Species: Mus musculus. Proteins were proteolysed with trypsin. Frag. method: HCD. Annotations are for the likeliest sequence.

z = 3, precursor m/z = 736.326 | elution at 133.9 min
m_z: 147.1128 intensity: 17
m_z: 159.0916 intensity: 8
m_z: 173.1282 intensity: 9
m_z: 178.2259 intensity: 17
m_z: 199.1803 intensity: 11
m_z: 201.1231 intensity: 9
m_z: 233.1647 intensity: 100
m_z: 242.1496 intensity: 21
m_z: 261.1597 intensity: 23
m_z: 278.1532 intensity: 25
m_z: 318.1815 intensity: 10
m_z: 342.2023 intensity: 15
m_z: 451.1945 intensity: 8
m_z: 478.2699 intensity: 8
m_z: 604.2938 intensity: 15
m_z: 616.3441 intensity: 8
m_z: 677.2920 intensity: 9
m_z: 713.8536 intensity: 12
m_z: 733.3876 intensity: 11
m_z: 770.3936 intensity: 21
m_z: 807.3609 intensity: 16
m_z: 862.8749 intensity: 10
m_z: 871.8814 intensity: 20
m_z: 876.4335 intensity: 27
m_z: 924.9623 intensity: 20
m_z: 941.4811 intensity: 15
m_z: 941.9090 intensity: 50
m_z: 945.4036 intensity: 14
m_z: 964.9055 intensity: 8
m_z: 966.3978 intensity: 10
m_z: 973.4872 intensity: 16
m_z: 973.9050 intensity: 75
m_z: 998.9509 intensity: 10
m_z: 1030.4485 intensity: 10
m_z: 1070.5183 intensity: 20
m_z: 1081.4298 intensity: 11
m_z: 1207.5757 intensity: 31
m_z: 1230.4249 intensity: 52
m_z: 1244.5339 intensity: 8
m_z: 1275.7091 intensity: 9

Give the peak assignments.
y1+ 147.1128, y2+ 278.1532, y4+ 478.2699, y8+ 941.4811, y9+ 1070.5183, y10+ 1207.5757, y10++ 604.2938, y14++ 807.3609, y15++ 871.8814, y16++ 945.4036, y17++ 973.9050, y18++ 1030.4485, b2+ 261.1597, b3+ 318.1815, y15-H2O++ 862.8749, y17-CH4SO++ 941.9090, y17-H2O++ 964.9055, a2+ 233.1647, int. SI-CO 173.1282, int. SI 201.1231

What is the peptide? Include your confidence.
FLGM[Oxidation]ESC[Methylthio]GIHETTFNSIMK
Certainty: 99%

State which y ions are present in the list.
y1, y2, y4, y8, y9, y10, y14, y15, y16, y17 and y18.

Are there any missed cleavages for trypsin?
Missed cleavages: none.

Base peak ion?
m/z 233.1647: a2+, the first 2 residues (FL), charge 1+, minus CO.

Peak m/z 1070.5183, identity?
The annotation at m/z 1070.5183 is y9+, which stands for the last 9 residues (ETTFNSIMK), charge 1+.